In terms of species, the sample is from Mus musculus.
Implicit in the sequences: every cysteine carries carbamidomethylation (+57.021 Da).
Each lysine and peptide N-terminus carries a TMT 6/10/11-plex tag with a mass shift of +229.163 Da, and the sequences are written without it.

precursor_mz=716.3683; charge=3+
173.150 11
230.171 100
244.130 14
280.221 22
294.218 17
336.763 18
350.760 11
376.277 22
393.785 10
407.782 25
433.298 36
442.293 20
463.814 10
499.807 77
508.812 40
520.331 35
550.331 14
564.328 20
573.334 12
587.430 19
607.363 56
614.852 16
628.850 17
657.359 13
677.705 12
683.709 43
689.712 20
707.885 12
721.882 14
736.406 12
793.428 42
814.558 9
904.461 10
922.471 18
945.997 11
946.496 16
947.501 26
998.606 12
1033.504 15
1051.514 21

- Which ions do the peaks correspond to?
  y1 +K (376.277); y2 +G (433.298); y3 +S (520.331); y4 +S (607.363); y5 +E (736.406); y6 +G (793.428); y7 +E (922.471); y8 +E (1051.514); b1 +K (587.430); b1 2+ (294.218); b2 2+ +L (350.760); b3 +N (814.558); b3 2+ (407.782); y7-H2O (904.461); y8-H2O (1033.504); b4-H3PO4 2+ (442.293); b5-H3PO4 (998.606); b5-H3PO4 2+ (499.807); b6-H3PO4 2+ (564.328); b7-H3PO4 2+ (628.850); b8-H3PO4 2+ (657.359); b9-H3PO4 2+ (721.882); precursor-H3PO4 3+ (683.709); intact tag (230.171)

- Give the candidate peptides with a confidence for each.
  KLNS(ph)DEEGESSGK - very strong, 99%

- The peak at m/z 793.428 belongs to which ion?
  The m/z 793.428 peak is y6, meaning the last 6 residues (GESSGK), charge 1+.

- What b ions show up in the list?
  b1, b2 and b3.

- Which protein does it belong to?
  RNA polymerase-associated protein LEO1 (Leo1, Q5XJE5), residues 628 to 640.